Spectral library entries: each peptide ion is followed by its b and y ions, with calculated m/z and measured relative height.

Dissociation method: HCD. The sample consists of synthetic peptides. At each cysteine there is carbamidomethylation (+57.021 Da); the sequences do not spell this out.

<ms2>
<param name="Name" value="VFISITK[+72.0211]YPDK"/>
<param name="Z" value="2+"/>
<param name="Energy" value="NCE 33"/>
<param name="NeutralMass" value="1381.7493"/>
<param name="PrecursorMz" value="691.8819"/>
<mz>147.113 247.144 262.140 359.193 360.228 447.260 522.256 722.372 823.420 936.504 1023.536 1136.620</mz>
<height>359 1000 37 700 86 46 328 112 475 193 674 382</height>
<annotation>"y1" "b2" "y2" "y3" "b3" "b4" "y4" "y5" "y6" "y7" "y8" "y9"</annotation>
</ms2>

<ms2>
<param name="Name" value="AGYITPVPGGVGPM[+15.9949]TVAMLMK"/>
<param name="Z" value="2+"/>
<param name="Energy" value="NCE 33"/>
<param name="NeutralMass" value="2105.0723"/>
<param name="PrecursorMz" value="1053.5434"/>
<mz>129.066 147.113 278.153 292.129 391.237 405.213 506.261 593.315 603.314 702.382 702.856 1094.541 1404.705</mz>
<height>104 644 279 1000 263 292 396 198 219 163 289 397 580</height>
<annotation>"b2" "y1" "y2" "b3" "y3" "b4" "b5" "y5" "b6" "b7" "y14^2+" "y10" "y14"</annotation>
</ms2>

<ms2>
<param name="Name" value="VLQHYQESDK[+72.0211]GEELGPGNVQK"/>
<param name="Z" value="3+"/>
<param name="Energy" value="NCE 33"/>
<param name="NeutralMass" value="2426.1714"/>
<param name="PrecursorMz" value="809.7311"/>
<mz>147.113 213.160 275.171 321.682 341.218 350.193 374.240 471.256 478.277 488.283 545.304 641.341 642.357 650.812 664.346 679.323 699.378 743.844 769.399 808.365 812.462 898.442 941.505 985.474 1070.548 1100.501 1127.569 1300.617 1357.638 1486.681 1615.724 1728.807 1785.829 1786.845</mz>
<height>122 43 97 98 27 26 95 18 114 56 57 164 515 46 45 78 1000 50 198 23 310 228 174 74 50 324 217 176 97 71 68 19 17 15</height>
<annotation>"y1" "b2" "y2" "y6^2+" "b3" "y7^2+" "y3" "y9^2+" "b4" "y4" "y5" "b5" "y6" "b10^2+" "y12^2+" "b11^2+" "y7" "b12^2+" "b6" "b13^2+" "y8" "b7" "y9" "b8" "y10" "b9" "y11" "b10" "b11" "b12" "b13" "b14" "b15" "y16"</annotation>
</ms2>

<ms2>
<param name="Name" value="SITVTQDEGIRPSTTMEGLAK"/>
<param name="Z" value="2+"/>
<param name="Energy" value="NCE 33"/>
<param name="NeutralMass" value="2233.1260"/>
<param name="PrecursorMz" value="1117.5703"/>
<mz>147.113 201.123 218.150 302.171 331.234 388.255 401.239 502.287 517.298 648.339 680.866 745.373 745.388 802.901 866.930 917.454 966.988 1008.999 1017.512 1034.519 1190.620 1200.622 1360.725 1489.768 1586.802 1604.795 1717.843 1732.853 1833.901 1846.885 1903.907 1932.969</mz>
<height>602 946 630 1000 140 545 102 92 195 112 56 179 179 53 70 194 121 53 261 229 195 274 232 243 72 207 89 137 395 147 141 62</height>
<annotation>"y1" "b2" "y2" "b3" "y3" "y4" "b4" "b5" "y5" "y6" "y13^2+" "b7" "y14^2+" "y15^2+" "y16^2+" "y17^2+" "y18^2+" "b19^2+" "y19^2+" "y10" "y11" "b11" "y13" "y14" "b15" "y15" "b16" "y16" "y17" "b17" "b18" "y18"</annotation>
</ms2>

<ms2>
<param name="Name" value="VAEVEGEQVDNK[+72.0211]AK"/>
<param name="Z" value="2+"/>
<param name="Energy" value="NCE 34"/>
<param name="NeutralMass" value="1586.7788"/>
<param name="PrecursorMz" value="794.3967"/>
<mz>147.113 171.113 218.150 300.155 399.224 418.266 532.309 595.288 647.336 746.404 874.463 1003.505 1060.527 1189.570 1288.638</mz>
<height>342 726 127 1000 111 139 226 260 450 293 206 132 796 524 214</height>
<annotation>"y1" "b2" "y2" "b3" "b4" "y3" "y4" "y10^2+" "y5" "y6" "y7" "y8" "y9" "y10" "y11"</annotation>
</ms2>

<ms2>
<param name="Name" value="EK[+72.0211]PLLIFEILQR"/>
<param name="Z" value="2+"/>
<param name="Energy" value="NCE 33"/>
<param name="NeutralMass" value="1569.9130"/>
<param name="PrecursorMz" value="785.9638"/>
<mz>175.119 330.166 416.262 529.346 621.384 658.388 805.457 918.541 1031.625 1144.709 1241.762</mz>
<height>421 349 44 98 37 83 302 289 257 101 1000</height>
<annotation>"y1" "b2" "y3" "y4" "y10^2+" "y5" "y6" "y7" "y8" "y9" "y10"</annotation>
</ms2>

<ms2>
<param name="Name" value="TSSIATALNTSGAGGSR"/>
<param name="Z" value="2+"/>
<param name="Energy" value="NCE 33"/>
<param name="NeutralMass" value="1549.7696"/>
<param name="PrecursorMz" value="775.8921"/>
<mz>175.119 276.119 376.194 504.252 591.284 692.332 806.375 919.459 990.496 1091.544 1162.581</mz>
<height>950 138 101 141 177 335 942 948 801 1000 763</height>
<annotation>"y1" "b3" "y4" "y6" "y7" "y8" "y9" "y10" "y11" "y12" "y13"</annotation>
</ms2>

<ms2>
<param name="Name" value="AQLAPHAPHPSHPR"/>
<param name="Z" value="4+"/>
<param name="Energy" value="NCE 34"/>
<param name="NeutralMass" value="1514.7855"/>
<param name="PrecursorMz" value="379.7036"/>
<mz>175.119 200.103 205.119 272.172 297.161 345.846 365.691 378.197 409.231 449.736 496.263 518.265 593.315 730.374 827.427 898.464</mz>
<height>231 166 80 400 387 90 159 76 213 93 497 105 1000 129 661 240</height>
<annotation>"y1" "b2" "y3^2+" "y2" "y5^2+" "y9^3+" "y6^2+" "y10^3+" "y3" "y8^2+" "y4" "y9^2+" "y5" "y6" "y7" "y8"</annotation>
</ms2>

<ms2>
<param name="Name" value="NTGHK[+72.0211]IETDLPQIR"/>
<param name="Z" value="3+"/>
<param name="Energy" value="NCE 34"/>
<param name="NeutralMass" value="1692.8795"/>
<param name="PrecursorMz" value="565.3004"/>
<mz>175.119 216.098 257.161 288.203 313.703 362.193 410.178 416.262 426.714 477.238 513.314 534.751 591.293 610.294 626.398 723.378 741.425 842.473 852.421 971.516 1068.496 1084.600 1181.580 1284.716</mz>
<height>183 44 223 42 10 9 56 108 17 24 1000 21 12 127 268 130 156 158 53 77 152 38 12 16</height>
<annotation>"y1" "b2" "y4^2+" "y2" "y5^2+" "b6^2+" "b4" "y3" "b7^2+" "b8^2+" "y4" "b9^2+" "b10^2+" "b5" "y5" "b6" "y6" "y7" "b7" "y8" "b9" "y9" "b10" "y10"</annotation>
</ms2>

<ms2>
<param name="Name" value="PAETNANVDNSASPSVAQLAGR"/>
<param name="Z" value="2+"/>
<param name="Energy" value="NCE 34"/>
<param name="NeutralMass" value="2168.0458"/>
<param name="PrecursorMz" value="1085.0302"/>
<mz>169.097 175.119 232.140 298.140 303.178 399.187 416.262 513.230 544.320 584.267 615.357 797.379 898.510 985.543 1056.580 1143.612 1184.518 1257.655 1372.682 1471.750 1585.793 1656.830</mz>
<height>413 584 279 484 229 291 267 239 228 312 253 205 727 678 426 298 216 749 1000 542 412 226</height>
<annotation>"b2" "y1" "y2" "b3" "y3" "b4" "y4" "b5" "y5" "b6" "y6" "b8" "y9" "y10" "y11" "y12" "b12" "y13" "y14" "y15" "y16" "y17"</annotation>
</ms2>

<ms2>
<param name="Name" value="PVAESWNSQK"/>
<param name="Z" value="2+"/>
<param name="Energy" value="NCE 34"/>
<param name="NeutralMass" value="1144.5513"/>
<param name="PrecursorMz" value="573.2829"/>
<mz>147.113 197.128 268.166 275.171 362.203 397.208 476.246 484.240 662.326 670.320 749.358 784.362 878.400 949.437 1048.506</mz>
<height>60 423 152 39 164 65 155 30 106 10 290 14 199 1000 314</height>
<annotation>"y1" "b2" "b3" "y2" "y3" "b4" "y4" "b5" "y5" "b6" "y6" "b7" "y7" "y8" "y9"</annotation>
</ms2>

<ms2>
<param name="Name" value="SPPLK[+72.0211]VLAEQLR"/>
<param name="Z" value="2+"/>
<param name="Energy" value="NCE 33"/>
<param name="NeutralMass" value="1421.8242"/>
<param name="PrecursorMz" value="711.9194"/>
<mz>175.119 185.092 282.145 288.203 395.229 416.262 545.304 595.345 616.341 619.877 668.403 694.413 729.425 807.497 828.494 1028.610 1141.694 1238.747</mz>
<height>106 243 115 35 71 44 68 89 203 149 479 49 344 21 481 347 177 1000</height>
<annotation>"y1" "b2" "b3" "y2" "b4" "y3" "y4" "b5" "y5" "y10^2+" "y11^2+" "b6" "y6" "b7" "y7" "y8" "y9" "y10"</annotation>
</ms2>